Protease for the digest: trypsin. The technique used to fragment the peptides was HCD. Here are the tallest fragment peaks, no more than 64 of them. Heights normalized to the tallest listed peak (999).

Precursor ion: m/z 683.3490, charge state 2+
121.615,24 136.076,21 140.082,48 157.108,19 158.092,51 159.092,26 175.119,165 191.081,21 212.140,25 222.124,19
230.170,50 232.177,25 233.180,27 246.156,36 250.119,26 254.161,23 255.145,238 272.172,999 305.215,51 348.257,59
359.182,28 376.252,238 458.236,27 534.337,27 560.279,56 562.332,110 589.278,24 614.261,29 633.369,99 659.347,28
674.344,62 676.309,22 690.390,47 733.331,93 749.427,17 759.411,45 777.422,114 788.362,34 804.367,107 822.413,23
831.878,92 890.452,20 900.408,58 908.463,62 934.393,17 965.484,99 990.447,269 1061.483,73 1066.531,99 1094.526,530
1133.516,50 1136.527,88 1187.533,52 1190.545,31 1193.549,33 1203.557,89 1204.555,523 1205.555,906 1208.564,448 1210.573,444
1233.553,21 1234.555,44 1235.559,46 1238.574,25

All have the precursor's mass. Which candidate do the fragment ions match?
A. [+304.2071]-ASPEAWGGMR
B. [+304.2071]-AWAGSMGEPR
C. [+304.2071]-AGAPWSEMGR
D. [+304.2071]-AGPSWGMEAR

B = [+304.2071]-AWAGSMGEPR.

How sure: confident
Matched peaks:
157.108  y1-H2O
158.092  y1-NH3
159.092  imm W
175.119  y1
254.161  y2-H2O
255.145  y2-NH3
272.172  y2
305.215  intact tag
348.257  a1
376.252  b1
458.236  y4
534.337  a2
562.332  b2
589.278  y5
633.369  b3
674.344  p-H2O 2+
676.309  y6
690.390  b4
733.331  y7
749.427  a5
759.411  b5-H2O
777.422  b5
804.367  y8
890.452  b6-H2O
908.463  b6
965.484  b7
990.447  y9
1066.531  a8
1094.526  b8